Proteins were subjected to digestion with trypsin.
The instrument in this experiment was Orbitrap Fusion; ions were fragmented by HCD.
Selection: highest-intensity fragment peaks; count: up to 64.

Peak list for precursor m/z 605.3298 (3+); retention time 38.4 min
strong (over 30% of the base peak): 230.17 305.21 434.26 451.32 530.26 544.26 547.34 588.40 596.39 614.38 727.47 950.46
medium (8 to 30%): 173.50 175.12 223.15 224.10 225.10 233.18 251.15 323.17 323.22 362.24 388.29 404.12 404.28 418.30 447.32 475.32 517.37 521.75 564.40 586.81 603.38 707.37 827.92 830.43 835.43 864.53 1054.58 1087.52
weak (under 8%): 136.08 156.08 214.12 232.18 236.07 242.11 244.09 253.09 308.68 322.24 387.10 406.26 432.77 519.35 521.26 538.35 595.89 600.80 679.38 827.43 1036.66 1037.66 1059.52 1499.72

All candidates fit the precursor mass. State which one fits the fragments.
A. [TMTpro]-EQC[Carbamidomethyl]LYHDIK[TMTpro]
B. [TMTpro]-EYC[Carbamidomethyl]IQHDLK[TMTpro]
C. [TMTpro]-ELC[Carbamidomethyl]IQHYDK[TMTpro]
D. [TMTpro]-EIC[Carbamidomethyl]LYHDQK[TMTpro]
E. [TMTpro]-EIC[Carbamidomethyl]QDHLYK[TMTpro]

[TMTpro]-EIC[Carbamidomethyl]QDHLYK[TMTpro], choice E.

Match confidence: 0.99
Annotation: {"immonium Y": 136.08, "int(HL-CO)": 223.15, "int(DH-CO)": 225.10, "int(QD)": 244.09, "int(HL)": 251.15, "int(DH)": 253.09, "cleaved tag": 305.21, "int(C[Carbamidomethyl]QD)": 404.12, "a1": 406.26, "y4++": 432.77, "b1": 434.26, "y1": 451.32, "a2": 519.35, "b6++": 544.26, "b2": 547.34, "b7++": 600.80, "y2": 614.38, "a3": 679.38, "b3": 707.37, "y3": 727.47, "b4": 835.43, "y4": 864.53, "b5": 950.46, "a6": 1059.52, "b6": 1087.52}